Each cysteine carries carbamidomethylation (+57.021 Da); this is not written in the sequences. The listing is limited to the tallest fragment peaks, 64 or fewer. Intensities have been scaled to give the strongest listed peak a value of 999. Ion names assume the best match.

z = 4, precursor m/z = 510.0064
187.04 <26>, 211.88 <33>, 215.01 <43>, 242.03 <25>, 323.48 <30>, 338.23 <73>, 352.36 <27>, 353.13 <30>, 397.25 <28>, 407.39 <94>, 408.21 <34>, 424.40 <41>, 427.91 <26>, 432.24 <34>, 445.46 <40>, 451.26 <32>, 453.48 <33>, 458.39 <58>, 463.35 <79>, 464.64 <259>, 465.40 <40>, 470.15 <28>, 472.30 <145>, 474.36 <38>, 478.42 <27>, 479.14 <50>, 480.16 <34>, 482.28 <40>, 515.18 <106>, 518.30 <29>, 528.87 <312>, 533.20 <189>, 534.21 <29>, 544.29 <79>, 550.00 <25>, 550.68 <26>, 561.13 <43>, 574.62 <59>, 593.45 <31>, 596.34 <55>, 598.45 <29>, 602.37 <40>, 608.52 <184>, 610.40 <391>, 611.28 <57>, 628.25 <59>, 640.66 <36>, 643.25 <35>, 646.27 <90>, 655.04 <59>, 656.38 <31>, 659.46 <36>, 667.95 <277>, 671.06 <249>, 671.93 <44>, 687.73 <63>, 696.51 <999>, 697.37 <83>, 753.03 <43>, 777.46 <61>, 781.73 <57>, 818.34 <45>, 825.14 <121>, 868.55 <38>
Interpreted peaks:
- 472.30: y(8)++
- 528.87: y(9)++ +L
- 610.40: y(10)++ +Y
- 407.39: y(10)+++
- 667.95: y(11)++ +D
- 696.51: y(12)++ +G
- 464.64: y(12)+++
- 825.14: y(15)++ +SGL
- 608.52: y(17)+++ +SS
- 215.01: b(2) +VD
- 533.20: b(6)
- 646.27: b(7) +L
- 818.34: b(9) +GD
- 515.18: b(6)-H2O
- 534.21: b(6) isotope
ID: VDSSSGLGDYLE(-18.01)LHIHQGK (confidence 0.65)
Precursor neutral mass: 2035.996 Da

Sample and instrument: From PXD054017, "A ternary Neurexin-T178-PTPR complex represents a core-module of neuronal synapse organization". Species in the dataset: Mus musculus and Rattus norvegicus. Experimental condition: material: brain membrane fraction; treatment: affinity purification with anti-NRX1-3; method: Orbitrap Elite, CID top10. Enzymatic digestion was performed using trypsin. Fragment tolerance: 0.5 m/z.